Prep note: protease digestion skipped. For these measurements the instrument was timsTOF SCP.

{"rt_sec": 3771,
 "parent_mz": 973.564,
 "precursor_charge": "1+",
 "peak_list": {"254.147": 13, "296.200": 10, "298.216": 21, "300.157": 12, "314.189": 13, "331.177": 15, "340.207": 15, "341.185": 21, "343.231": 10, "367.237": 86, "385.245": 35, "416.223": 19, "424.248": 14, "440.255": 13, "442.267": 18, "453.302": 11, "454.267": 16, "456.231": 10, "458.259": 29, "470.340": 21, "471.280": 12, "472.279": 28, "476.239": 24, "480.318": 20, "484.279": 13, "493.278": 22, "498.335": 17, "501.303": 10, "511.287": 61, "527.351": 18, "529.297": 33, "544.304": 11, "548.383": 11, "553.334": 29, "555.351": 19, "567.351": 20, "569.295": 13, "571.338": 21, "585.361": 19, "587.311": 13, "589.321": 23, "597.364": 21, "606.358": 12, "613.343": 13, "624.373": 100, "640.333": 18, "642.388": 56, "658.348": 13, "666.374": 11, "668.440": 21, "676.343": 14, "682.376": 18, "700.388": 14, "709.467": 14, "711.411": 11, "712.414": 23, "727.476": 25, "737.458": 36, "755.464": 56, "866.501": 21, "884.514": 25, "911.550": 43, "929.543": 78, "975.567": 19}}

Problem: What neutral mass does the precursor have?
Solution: 972.557 Da, the result of (m/z minus 1.00728) times 1.

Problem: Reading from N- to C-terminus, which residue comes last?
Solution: The residue is alanine (A).

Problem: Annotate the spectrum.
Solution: 476.239 = y(5), 589.321 = y(6), 676.343 = y(7), 298.216 = b(3), 385.245 = b(4), 498.335 = b(5), 585.361 = b(6), 642.388 = b(7), 755.464 = b(8), 884.514 = b(9), 658.348 = y(7)-H2O, 480.318 = b(5)-H2O, 567.351 = b(6)-H2O, 624.373 = b(7)-H2O, 737.458 = b(8)-H2O, 866.501 = b(9)-H2O, 470.340 = a(5), 727.476 = a(8), 300.157 = internal-GLE

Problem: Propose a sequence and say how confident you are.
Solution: ALLSLSGLEA
P(correct): 0.99

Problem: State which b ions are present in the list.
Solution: b3, b4, b5, b6, b7, b8 and b9.

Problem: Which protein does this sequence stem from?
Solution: Beta-2-microglobulin (B2M, P61769), residues 11 to 20.

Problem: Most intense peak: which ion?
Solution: For m/z 624.373, the assignment is b(7)-H2O: the first 7 residues (ALLSLSG), charge 1+ after loss of water.

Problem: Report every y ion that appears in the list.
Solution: y5, y6 and y7.